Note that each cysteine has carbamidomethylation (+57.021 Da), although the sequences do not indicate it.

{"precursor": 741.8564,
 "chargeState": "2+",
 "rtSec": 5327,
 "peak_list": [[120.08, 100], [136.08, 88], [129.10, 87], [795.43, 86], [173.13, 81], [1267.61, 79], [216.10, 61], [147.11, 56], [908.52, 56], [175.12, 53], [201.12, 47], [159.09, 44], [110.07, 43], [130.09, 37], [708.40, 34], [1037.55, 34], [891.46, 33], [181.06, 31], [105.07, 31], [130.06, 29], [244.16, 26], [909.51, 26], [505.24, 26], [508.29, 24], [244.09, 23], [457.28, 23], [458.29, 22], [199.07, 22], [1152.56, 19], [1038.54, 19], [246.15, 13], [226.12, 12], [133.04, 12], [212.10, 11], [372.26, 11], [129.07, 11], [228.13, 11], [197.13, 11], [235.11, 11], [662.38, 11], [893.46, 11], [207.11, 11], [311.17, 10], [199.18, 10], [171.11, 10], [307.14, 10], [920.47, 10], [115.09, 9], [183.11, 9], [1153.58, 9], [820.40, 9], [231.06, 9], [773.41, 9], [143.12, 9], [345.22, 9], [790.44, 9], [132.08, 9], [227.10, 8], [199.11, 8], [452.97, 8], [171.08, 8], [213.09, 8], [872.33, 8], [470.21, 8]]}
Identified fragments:
mz,ion
175.12,y(1)+
246.15,y(2)+
345.22,y(3)+
508.29,y(4)+
708.40,y(6)+
795.43,y(7)+
908.52,y(8)+
1037.55,y(9)+
1267.61,y(11)+
216.10,b(2)+
199.07,b(2)-NH3+
136.08,imm Y
Proposed sequence: SQDDELSSLYVAR
ID confidence: 99%
Lower-ranked matches: none in contention
Mods: none; Chemical formula: C62H99N17O25; Monoisotopic mass: 1481.6998 Da; Error: -1.0 ppm; Share of listed intensity explained: 34%; Bond coverage: 9 of 12; Residues whose order the peaks leave open: S1-Q2, S8-L9

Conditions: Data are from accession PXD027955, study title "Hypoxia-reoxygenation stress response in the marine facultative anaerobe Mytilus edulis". The biological material was derived from Mytilus edulis. Sample conditions: material: digestive gland mitochondria; extract: phosphoprotein enrichment; treatment: normoxic control. Enzyme used for proteolysis: trypsin. Spectra from Q Exactive.